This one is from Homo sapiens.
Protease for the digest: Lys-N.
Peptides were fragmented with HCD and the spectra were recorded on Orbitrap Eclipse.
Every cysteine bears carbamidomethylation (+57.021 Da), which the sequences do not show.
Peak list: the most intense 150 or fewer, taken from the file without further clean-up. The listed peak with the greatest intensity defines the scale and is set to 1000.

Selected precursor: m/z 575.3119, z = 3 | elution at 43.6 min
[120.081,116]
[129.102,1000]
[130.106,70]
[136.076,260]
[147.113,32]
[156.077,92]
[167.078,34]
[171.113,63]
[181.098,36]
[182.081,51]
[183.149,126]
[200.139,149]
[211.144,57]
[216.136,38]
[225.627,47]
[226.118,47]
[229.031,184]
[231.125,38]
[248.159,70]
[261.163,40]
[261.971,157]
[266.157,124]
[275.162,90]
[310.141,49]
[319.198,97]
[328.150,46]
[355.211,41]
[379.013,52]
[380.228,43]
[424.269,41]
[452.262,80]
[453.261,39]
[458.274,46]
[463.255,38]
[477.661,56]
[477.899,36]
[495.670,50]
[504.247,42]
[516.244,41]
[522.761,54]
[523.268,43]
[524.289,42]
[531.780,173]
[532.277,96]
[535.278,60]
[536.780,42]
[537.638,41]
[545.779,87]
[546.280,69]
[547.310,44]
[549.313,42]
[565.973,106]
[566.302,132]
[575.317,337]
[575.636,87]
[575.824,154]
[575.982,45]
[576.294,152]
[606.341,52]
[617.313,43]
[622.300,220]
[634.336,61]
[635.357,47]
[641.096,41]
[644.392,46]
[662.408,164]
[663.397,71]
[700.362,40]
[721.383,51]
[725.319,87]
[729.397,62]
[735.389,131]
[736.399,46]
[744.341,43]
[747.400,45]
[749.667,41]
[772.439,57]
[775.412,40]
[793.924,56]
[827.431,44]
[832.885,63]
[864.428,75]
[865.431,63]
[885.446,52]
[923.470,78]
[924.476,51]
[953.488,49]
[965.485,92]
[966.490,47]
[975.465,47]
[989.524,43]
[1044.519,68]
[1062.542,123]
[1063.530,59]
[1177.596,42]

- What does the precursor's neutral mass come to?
  Evaluating 3 × (m/z − 1.00728) gives 1722.914 Da.

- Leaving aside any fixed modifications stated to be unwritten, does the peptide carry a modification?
  No modifications to list.

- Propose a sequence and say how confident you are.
  - KHSVPLPTELSSEAKT - high

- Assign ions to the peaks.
  248.159 [y2]; 266.157 [b2]; 275.162 [b5 2+]; 310.141 [internal-PTE-H2O]; 319.198 [y3]; 328.150 [internal-PTE]; 380.228 [b7 2+]; 424.269 [a4]; 452.262 [b4]; 453.261 [b4 13C]; 522.761 [y10-H2O 2+]; 523.268 [y10-H2O 2+ 13C]; 531.780 [y10 2+]; 532.277 [y10 2+ 13C]; 535.278 [y5]; 549.313 [b5]; 622.300 [y6]; 644.392 [b6-H2O]; 662.408 [b6]; 721.383 [y14-NH3 2+]; 735.389 [y7]; 793.924 [b15-H2O 2+]; 864.428 [y8]; 865.431 [y8 13C]; 965.485 [y9]; 966.490 [y9 13C]; 989.524 [b9]; 1044.519 [y10-H2O]; 1062.542 [y10]